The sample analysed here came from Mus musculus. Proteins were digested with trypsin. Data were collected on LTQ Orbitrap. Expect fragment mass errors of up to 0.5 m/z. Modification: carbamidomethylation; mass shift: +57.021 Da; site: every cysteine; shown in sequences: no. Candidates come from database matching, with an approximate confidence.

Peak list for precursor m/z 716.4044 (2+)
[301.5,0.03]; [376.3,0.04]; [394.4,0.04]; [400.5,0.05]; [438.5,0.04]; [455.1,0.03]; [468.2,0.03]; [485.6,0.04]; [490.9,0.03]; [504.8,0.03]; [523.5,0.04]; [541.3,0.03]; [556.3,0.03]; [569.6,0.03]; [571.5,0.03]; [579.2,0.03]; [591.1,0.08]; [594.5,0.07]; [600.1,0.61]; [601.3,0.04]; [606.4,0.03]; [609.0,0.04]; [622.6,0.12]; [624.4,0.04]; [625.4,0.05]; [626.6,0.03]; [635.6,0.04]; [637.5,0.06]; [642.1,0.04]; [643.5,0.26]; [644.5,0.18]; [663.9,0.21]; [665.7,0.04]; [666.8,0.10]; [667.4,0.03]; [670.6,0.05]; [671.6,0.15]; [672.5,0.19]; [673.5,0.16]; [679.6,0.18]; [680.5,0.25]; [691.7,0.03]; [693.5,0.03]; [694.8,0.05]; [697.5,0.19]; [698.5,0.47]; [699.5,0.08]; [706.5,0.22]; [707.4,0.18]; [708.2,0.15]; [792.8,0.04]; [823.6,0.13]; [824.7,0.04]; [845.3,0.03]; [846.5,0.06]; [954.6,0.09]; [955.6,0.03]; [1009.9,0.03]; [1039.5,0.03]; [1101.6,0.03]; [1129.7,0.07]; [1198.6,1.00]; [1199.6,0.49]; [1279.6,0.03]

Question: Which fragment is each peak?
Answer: 376.3 y3-H2O | 394.4 y3 | 523.5 y4 | 594.5 y5 | 600.1 y11²⁺ | 666.8 y12²⁺ | 693.5 b6-NH3 | 823.6 y8 | 824.7 y8 M+1 | 954.6 y9 | 955.6 y9 M+1 | 1101.6 y10 | 1198.6 y11 | 1199.6 y11 M+1 | 1279.6 b12

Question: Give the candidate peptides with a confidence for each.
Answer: VK[Label:13C(6)]PFMTGAAEQIK[Label:13C(6)]
Confidence: confident, 99%
Alternatives: none

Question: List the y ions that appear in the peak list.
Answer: y3, y4, y5, y8, y9, y10, y11 and y12.

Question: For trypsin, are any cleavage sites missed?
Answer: No missed sites.

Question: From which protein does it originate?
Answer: Translationally-controlled tumor protein (Tpt1, P63028), residues 111 to 123.